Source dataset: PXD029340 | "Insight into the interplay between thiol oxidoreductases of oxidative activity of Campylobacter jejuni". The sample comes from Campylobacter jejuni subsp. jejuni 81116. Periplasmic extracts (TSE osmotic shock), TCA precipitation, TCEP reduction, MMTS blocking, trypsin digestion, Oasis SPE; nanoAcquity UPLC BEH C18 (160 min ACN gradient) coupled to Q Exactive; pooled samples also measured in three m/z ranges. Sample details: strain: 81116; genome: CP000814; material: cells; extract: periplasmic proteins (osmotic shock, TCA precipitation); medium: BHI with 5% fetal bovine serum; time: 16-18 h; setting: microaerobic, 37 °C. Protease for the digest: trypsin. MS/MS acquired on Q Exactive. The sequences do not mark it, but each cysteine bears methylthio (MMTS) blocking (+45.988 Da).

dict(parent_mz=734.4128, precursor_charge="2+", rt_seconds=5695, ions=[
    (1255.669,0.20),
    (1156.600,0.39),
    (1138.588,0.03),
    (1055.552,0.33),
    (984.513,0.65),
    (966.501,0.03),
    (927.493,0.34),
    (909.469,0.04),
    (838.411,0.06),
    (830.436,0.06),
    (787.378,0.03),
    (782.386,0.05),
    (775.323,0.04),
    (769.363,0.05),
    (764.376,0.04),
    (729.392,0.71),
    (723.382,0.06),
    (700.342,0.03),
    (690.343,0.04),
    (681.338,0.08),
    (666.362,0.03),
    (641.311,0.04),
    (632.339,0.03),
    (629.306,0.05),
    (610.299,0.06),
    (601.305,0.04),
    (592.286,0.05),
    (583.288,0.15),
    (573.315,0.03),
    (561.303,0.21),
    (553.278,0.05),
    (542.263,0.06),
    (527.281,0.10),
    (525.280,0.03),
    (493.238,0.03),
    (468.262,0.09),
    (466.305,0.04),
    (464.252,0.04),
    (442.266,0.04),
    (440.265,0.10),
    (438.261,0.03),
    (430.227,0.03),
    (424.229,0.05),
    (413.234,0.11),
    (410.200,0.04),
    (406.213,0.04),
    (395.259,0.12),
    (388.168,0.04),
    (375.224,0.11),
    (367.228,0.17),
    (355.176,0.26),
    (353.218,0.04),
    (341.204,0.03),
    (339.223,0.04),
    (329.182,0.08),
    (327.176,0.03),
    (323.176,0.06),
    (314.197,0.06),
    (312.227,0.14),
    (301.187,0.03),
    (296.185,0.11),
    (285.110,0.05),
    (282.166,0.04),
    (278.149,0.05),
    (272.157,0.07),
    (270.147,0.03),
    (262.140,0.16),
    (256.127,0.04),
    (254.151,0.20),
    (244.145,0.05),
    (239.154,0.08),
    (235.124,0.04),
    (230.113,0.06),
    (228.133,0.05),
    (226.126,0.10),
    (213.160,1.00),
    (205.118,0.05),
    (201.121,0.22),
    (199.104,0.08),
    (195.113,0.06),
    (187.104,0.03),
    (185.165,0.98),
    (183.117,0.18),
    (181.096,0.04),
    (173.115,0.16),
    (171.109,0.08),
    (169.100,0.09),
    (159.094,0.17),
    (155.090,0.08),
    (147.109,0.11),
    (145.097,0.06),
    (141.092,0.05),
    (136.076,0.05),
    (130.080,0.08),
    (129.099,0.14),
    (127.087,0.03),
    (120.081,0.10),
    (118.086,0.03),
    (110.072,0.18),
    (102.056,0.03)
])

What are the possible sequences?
{"VIVTAGPTPAWIDK": 0.99}

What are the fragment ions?
213.160: b2, 185.165: a2, 729.392: y6, 984.513: y9, 1156.600: y11, 927.493: y8, 1055.552: y10, 355.176: internal PAW, 561.303: y4, 1255.669: y12, 159.094: immonium W, 262.140: y2, 583.288: internal PAWID, 312.227: b3, 375.224: y3, 468.262: internal PAWI, 329.182: internal VTAG, 830.436: y7, 230.113: internal TAG, 553.278: internal PTPAW, 256.127: internal GPT, 464.252: y8++, 466.305: b5-H2O, 632.339: y5, 966.501: y9-H2O, 1138.588: y11-H2O, 666.362: internal PTPAWI, 270.147: internal TPA

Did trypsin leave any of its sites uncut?
No missed sites.

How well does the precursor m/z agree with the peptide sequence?
theoretical_mz=734.4139; error=-1.5 ppm.